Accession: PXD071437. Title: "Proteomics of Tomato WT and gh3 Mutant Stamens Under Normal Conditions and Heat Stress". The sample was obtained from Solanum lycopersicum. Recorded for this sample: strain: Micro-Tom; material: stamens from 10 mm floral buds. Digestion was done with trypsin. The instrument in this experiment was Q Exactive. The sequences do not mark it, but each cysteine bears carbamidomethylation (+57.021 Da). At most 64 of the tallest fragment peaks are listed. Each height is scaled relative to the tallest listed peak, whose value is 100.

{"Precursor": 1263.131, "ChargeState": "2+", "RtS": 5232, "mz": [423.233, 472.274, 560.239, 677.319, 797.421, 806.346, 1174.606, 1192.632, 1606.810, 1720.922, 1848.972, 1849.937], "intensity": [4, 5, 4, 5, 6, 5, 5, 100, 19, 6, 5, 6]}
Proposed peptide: TFEEAVEINNSVPQGLSSSIFTR
Est. probability: 0.90
Monoisotopic mass: 2524.2445 Da
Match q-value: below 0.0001
Taxon: Solanum lycopersicum
Peaks accounted for:
- 423.23: y3
- 797.42: y7
- 1192.63: y11
- 1606.81: y15
- 1848.97: y17
- 677.32: b6
- 806.35: b7
- 1174.61: y11-H2O
- 560.24: b5-H2O